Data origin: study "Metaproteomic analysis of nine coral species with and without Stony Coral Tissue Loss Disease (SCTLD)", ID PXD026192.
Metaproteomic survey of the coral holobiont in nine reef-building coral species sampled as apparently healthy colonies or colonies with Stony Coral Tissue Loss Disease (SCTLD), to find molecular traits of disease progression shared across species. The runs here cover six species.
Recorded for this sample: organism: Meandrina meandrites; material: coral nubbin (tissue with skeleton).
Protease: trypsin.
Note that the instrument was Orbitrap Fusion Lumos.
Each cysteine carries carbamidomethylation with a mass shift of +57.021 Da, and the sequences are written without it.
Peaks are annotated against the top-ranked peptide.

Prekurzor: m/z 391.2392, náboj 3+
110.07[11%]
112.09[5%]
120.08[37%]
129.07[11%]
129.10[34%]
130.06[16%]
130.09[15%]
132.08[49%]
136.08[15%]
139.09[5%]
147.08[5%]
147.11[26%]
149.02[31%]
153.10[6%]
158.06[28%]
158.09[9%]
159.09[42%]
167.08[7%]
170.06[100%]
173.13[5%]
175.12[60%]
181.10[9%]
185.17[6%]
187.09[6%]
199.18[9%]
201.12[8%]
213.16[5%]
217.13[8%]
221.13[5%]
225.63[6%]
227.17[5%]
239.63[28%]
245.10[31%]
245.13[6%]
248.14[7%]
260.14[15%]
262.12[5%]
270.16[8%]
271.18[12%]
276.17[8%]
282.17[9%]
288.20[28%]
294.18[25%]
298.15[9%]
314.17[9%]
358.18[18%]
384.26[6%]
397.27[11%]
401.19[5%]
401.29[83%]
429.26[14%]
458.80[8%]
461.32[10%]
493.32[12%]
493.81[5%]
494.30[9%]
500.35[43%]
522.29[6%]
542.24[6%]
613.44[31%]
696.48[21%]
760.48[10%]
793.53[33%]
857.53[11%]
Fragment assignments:
175.12: y1
288.20: y2
401.29: y3
500.35: y4
613.44: y5
760.48: y6
857.53: y7
429.26: y7^2
493.32: y8^2
158.09: b2^2
271.18: y2-NH3
384.26: y3-NH3
696.48: y6-CH4SO
793.53: y7-CH4SO
397.27: y7-CH4SO^2
461.32: y8-CH4SO^2
298.15: b2-NH3
542.24: b4-NH3
358.18: int. PM[+15.9949]L
112.09: imm(R-NH3)
159.09: imm(W)
Candidate peptides:
* WKPM[+15.9949]LVILR 0.99
Modifications: oxidation on M4 | Calculated mass: 1170.6947 Da | Share of listed intensity explained: 42% | Cleavages seen: 8 of 8 | Residues the ladder does not order: none